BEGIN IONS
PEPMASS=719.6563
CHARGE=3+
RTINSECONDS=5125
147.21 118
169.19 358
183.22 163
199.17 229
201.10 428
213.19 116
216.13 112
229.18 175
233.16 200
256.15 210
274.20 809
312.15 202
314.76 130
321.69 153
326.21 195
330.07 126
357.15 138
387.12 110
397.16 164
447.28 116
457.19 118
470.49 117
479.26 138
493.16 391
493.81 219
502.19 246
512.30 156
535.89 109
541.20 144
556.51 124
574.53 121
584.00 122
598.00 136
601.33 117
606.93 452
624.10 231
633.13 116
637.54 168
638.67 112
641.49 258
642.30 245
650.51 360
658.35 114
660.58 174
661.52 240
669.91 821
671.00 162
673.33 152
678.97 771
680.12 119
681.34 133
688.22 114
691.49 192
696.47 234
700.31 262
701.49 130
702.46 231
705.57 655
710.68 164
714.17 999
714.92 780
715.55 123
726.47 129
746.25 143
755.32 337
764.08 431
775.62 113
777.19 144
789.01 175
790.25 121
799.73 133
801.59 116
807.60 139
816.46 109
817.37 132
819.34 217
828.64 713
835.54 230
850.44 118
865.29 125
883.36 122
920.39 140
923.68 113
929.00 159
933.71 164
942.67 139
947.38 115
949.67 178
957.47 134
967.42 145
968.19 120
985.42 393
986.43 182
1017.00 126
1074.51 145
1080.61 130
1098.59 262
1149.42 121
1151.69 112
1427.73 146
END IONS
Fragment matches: y3+ +PAS at 274.20, y4+ +C[Nethylmaleimide] at 502.19, b5++ at 321.69, b6+ +I at 755.32, b8+ +DD at 985.42, b8++ at 493.16, b9+ +I at 1098.59, b10++ +N at 606.93, b11++ +S at 650.51, b12++ +G at 678.97, b13+ +A at 1427.73, b14++ +V at 764.08, b15++ +E at 828.64, b16++ +C[Nethylmaleimide] at 942.67, b8-H2O+ at 967.42, b11-H2O++ at 641.49, b12-H2O++ at 669.91, b13-H2O++ at 705.57, a8+ at 957.47, b8+ isotope at 986.43
What it could be:
* [Acetyl]-HPHDIIDDINSGAVEC[Nethylmaleimide]PAS | 40%
* other | 60%

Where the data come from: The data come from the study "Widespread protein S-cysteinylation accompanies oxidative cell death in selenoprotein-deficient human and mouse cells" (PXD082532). Organisms in this study: Homo sapiens and Mus musculus. Sample conditions: extract: in-gel tryptic digest. Protease for the digest: trypsin. Data were collected with HCD fragmentation on Orbitrap Fusion Lumos. Low-resolution MS/MS; allow 0.5 m/z on fragment masses.